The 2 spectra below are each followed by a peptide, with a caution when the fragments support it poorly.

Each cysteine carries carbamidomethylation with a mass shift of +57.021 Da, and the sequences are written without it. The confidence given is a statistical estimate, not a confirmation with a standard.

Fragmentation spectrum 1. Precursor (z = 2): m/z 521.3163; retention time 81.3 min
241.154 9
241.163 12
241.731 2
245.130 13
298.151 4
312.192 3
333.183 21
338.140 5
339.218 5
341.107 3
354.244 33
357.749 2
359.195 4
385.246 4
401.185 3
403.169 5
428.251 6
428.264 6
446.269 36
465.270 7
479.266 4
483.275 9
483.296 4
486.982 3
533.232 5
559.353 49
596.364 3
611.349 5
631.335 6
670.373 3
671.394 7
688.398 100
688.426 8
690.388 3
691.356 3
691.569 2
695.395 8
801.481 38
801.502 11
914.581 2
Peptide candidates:
* [Formyl]-VLIEILASR, probability 0.45
* [Formyl]-VIIEILASR, probability 0.45
Leucine and isoleucine cannot be told apart here.
Marked peaks for the first candidate:
ion	m/z
y6	688.398
y5	559.353
y7	801.481
y4	446.269
b3	354.244
y3	333.183
b2	241.154
b4	483.275
b4-H2O	465.270
y4-H2O	428.264
internal-ILAS	385.246
b5	596.364
y8	914.581

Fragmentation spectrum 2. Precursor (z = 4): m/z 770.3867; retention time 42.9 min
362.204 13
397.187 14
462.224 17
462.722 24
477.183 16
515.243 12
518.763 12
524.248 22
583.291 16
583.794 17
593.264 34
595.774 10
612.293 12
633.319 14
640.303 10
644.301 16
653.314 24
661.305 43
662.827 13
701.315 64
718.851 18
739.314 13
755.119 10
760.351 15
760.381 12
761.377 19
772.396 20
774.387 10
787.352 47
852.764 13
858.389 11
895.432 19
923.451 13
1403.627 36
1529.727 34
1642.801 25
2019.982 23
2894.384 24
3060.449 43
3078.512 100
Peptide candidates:
* ALSDHHVYLEGTLLKPN[Deamidated]MVTAGHACSQK, probability 0.75
Marked peaks:
ion	m/z
p	3078.512
y13(2+)	701.315
y7	787.352
b6	661.305
y14	1529.727
y5	593.264
y15	1642.801
b12-H2O(2+)	653.314
y26	2894.384
b5	524.248
b13(2+)	718.851
b10(2+)+i	583.794
b8(2+)	462.224
b10(2+)	583.291
internal-SDHH	477.183
y11(3+)	397.187
b8	923.451
y3	362.204
b9(2+)	518.763
b7	760.381
y8	858.389

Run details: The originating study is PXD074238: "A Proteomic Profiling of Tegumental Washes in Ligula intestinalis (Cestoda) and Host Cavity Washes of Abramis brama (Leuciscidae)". The sample: extract: PBS wash with protease inhibitors. Digested with trypsin. Acquisition instrument: timsTOF Pro.